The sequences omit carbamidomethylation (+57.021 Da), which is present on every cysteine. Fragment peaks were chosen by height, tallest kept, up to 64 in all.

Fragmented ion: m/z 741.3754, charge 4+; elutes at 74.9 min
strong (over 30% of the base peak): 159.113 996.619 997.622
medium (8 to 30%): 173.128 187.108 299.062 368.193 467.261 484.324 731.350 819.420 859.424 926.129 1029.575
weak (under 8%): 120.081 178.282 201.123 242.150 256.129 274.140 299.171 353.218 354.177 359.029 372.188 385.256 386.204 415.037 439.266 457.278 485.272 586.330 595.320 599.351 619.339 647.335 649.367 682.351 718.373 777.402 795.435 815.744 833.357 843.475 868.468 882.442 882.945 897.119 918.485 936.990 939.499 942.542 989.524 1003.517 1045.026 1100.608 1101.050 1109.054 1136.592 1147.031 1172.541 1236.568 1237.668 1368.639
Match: SVSLMDLQDTHAAQVEHASVMLDVPIR
Probability: 0.99
Close rivals: n/a
Explained intensity: 36%
Backbone bonds with an ion: 17 of 26
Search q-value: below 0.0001
Protein match: Ras GTPase-activating protein nGAP (RASAL2, Q9UJF2)
Protein positions: 706-732
Organism: Homo sapiens
Precursor neutral mass: 2961.472 Da
Residues whose order the peaks leave open: S1-V2, D9-T10, A12-E16, M21-L22, P25-R27
Peak annotations: 159.113: a2 | 187.108: b2 | 256.129: b3-H2O | 274.140: b3 | 299.171: internal AQV | 385.256: y3 | 484.324: y4 | 599.351: y5 | 619.339: y11++ | 777.402: y21+++ | 815.744: y22+++ | 843.475: y7 | 859.424: y23+++ | 868.468: y16++ | 897.119: y24+++ | 926.129: y25+++ | 936.990: y17++ | 942.542: y8 | 1029.575: y9 | 1045.026: y19++ | 1100.608: y10 | 1109.054: y20++ | 1237.668: y11

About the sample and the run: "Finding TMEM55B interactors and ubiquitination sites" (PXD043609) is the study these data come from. The sample analysed here came from Homo sapiens. Conditions of this sample: strain: U2OS; material: cells; genotype: overexpression of TMEM55B-GFP; extract: GFP immunoprecipitation, gel bands. Proteolysis: trypsin. Fragmentation: HCD; instrument: Orbitrap Fusion Lumos.